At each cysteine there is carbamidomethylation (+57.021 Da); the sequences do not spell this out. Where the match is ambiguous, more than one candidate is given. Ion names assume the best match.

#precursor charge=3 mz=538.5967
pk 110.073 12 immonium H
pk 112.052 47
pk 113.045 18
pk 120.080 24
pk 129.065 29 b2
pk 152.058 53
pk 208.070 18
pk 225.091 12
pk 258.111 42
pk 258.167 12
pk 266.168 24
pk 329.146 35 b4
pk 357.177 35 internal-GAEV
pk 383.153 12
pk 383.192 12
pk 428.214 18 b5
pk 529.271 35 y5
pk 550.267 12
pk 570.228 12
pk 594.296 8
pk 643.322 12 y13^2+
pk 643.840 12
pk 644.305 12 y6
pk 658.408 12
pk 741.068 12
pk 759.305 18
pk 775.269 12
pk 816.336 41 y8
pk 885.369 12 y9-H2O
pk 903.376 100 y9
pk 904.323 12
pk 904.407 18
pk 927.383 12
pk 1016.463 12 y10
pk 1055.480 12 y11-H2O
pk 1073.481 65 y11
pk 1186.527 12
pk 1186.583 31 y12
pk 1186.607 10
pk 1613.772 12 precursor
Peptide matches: {"AGAEVIGISGDDSASHK": 0.99}
Modifications: none
Chemical formula: C66H108N20O27
Calculated monoisotopic mass: 1612.7693 Da
Matched intensity: 52%
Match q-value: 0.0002
Measured neutral mass: 1612.768 Da

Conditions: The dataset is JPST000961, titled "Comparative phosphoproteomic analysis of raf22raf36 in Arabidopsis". The material is from Arabidopsis thaliana. The study examines how the Raf-like kinases Raf36 and Raf22, which act downstream of SnRK2 kinases, shape abscisic acid (ABA) signalling in Arabidopsis. Phosphoproteomes of wild-type and raf22raf36-1 double mutant plants were compared to find proteins phosphorylated downstream of these kinases. The protease used was trypsin. For these measurements the instrument was TripleTOF 5600.